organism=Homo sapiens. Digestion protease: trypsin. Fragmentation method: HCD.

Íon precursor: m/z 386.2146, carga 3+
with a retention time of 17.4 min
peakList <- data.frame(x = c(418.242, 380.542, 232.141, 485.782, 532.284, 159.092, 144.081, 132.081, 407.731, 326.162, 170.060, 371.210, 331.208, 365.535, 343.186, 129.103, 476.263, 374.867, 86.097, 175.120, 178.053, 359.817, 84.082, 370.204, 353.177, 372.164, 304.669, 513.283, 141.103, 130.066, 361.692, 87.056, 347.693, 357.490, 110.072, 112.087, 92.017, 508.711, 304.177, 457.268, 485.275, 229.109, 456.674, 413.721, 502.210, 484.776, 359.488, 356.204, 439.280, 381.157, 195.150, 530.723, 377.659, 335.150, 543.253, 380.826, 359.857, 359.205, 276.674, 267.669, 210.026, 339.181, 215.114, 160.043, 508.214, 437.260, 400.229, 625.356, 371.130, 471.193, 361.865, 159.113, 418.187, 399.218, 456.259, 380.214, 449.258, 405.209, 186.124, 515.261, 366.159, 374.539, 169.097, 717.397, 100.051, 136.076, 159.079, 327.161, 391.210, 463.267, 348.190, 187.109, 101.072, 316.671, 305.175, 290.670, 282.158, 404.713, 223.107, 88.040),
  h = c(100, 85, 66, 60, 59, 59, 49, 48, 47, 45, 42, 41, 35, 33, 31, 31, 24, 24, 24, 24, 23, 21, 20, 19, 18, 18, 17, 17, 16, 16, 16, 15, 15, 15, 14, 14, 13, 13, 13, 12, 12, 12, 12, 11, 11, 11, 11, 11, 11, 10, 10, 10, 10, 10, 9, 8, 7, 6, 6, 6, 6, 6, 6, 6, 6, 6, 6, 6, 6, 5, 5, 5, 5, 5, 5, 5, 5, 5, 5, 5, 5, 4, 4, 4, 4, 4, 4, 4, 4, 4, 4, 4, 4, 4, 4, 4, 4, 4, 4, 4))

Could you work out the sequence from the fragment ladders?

The neutral mass of the precursor (m/z 386.2146, 3+) is 1155.622 Da.

The y ions, taken from the C-terminus, build up from water plus a proton (19.018):
y1 175.120: +156.102 = R
y2 232.141: +57.021 = G
y3 331.208: +99.067 = V
y4 418.242: +87.034 = S
y5 532.284: +114.042 = N
y6 717.397: +185.113 = K(+57.02)
MH+ exceeds the last y ion by 439.23, corresponding to a gap, not read here

b ladder, read from the N-terminal end, beginning with a proton (1.007):
b2 343.186: +342.179 = maybe R + W; order not shown
b(n) 625.356: +282.170 = a gap, not read here

b 343.186 plus y 717.397 differs from the neutral mass plus two protons by 97.05 = P

Together the steps give <342.179>PK[+57.0215]NSVGR, with each open stretch written as its mass.

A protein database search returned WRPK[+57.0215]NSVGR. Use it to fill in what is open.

342.179 Da is WR, whose residues add up to 342.180.
Whole peptide: calculated 1155.626 Da, measured 1155.622.

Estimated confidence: 90%
Identified fragments:
175.120  y1
232.141  y2
331.208  y3
418.242  y4
532.284  y5
717.397  y6
359.205  y6²⁺
407.731  y7²⁺
485.782  y8²⁺
343.186  b2
625.356  b4
370.204  b5²⁺
413.721  b6²⁺
215.114  y2-NH3
400.229  y4-H2O
515.261  y5-NH3
399.218  y7-NH3²⁺
326.162  b2-NH3
304.177  b4-H2O²⁺
304.669  b4-NH3²⁺
361.692  b5-NH3²⁺
404.713  b6-H2O²⁺
405.209  b6-NH3²⁺
380.214  precursor-H2O³⁺
380.542  precursor-NH3³⁺
159.113  internal SV-CO
169.097  internal SV-H2O
187.109  internal SV
439.280  internal RPK[+57.0215]
87.056  immonium N
112.087  immonium R-NH3
159.092  immonium W